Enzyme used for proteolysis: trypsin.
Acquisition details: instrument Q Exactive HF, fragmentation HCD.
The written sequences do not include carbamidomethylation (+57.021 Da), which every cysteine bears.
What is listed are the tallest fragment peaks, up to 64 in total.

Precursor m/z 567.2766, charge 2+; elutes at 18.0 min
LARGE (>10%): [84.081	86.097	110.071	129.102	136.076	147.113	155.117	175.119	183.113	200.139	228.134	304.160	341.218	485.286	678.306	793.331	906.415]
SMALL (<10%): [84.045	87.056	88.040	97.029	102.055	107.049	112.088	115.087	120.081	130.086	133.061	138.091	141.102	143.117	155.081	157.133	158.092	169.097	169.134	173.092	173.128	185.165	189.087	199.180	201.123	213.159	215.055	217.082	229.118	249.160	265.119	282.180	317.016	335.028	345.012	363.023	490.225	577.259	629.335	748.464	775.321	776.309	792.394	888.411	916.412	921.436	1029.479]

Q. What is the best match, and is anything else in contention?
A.
- NLIDTSGEER [almost certain, 99%]

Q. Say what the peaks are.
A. {"imm. E-H2O": 84.05, "imm. L/I": 86.10, "a1": 87.06, "imm. D": 88.04, "imm. E": 102.06, "imm. R-NH3": 112.09, "y1-NH3": 158.09, "y1": 175.12, "internal TS": 189.09, "a2": 200.14, "internal ID-CO": 201.12, "internal DT": 217.08, "b2": 228.13, "internal ID": 229.12, "y2": 304.16, "b3": 341.22, "y4": 490.23, "y5": 577.26, "y6": 678.31, "y7-H2O": 775.32, "y7-NH3": 776.31, "y7": 793.33, "y8-H2O": 888.41, "y8": 906.42}

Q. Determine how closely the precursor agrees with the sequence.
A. Calculation gives m/z 567.2753, hence an error of +2.3 ppm.

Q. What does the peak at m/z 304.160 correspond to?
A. Ion y2 is the peak at m/z 304.160: the last 2 residues (ER), charge 1+.

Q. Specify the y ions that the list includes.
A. y1, y2, y4, y5, y6, y7 and y8.

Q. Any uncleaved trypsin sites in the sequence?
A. None were missed.